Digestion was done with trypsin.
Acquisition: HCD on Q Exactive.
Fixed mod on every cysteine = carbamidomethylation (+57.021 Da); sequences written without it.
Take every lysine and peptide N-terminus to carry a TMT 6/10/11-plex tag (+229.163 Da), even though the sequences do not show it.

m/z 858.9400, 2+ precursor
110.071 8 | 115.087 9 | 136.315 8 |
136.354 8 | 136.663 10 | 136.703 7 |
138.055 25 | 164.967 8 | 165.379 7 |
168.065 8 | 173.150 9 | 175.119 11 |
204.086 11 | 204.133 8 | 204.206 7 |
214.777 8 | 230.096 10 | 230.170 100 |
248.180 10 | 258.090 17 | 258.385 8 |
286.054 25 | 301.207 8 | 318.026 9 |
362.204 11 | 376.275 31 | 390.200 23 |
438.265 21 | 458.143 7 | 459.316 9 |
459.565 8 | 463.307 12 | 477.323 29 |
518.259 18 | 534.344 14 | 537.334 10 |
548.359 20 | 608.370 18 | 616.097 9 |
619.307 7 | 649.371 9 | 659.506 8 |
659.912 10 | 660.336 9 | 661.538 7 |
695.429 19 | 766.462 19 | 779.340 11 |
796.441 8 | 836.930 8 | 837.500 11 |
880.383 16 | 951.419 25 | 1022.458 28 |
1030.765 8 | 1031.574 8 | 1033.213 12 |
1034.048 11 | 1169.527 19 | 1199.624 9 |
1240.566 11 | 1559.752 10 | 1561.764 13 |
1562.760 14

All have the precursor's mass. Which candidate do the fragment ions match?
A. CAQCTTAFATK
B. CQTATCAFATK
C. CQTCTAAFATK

Candidate C, CQTCTAAFATK. Matched b and y ions: 10 for A, 13 for B and 16 for C.

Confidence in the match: 0.99
Peak labels:
376.28	y1
477.32	y2
548.36	y3
695.43	y4
766.46	y5
837.50	y6
1199.62	y9
390.20	b1
518.26	b2
619.31	b3
779.34	b4
880.38	b5
951.42	b6
1022.46	b7
1169.53	b8
1240.57	b9
459.32	y2-H2O
362.20	a1
230.17	whole tag